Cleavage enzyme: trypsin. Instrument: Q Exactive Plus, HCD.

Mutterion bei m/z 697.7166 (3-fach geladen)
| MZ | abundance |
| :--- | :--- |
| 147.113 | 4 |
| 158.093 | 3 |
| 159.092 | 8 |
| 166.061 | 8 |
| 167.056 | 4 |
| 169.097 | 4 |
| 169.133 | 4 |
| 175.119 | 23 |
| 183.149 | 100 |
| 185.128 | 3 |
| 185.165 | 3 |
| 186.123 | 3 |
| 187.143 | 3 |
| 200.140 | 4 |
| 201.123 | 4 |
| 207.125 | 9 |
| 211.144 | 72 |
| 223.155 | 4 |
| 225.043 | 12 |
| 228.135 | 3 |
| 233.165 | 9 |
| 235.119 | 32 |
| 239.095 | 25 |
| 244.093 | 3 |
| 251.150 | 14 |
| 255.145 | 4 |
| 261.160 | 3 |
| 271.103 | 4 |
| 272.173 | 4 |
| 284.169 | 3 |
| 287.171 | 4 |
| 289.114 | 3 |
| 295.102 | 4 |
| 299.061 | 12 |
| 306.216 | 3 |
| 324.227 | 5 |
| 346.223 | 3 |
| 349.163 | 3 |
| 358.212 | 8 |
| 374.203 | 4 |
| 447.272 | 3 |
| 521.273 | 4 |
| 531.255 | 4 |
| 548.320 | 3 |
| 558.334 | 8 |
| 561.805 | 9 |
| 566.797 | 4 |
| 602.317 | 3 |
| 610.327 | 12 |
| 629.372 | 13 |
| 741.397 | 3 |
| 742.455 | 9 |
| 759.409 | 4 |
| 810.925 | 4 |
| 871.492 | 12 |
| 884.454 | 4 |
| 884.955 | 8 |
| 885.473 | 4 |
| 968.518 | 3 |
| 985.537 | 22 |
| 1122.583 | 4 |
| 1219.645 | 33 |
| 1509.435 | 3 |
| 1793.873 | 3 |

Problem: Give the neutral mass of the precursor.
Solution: Evaluating 3 × (m/z − 1.00728) gives 2090.128 Da.

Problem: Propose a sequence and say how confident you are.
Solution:
1) LPIFSGSGLPHNELAAQIAR | secure, 99%

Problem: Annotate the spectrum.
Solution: 158.09 y1-NH3, 175.12 y1, 183.15 a2, 185.13 int. LA, 207.13 int. PH-CO, 211.14 b2, 233.17 int. IF-CO, 235.12 int. PH, 244.09 int. NE, 261.16 int. IF, 289.11 int. SGSG, 306.22 b3-H2O, 324.23 b3, 349.16 int. PHN, 358.21 int. PIF, 558.33 b5, 561.81 y10++, 602.32 b12-NH3++, 610.33 y11++, 629.37 y6, 741.40 b8-H2O, 742.46 y7, 759.41 b8, 810.93 y16++, 871.49 y8, 884.45 y17++, 884.96 y17++ isotope, 968.52 y9-NH3, 985.54 y9, 1122.58 y10, 1219.65 y11

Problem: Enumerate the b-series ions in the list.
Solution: b2, b3, b5 and b8.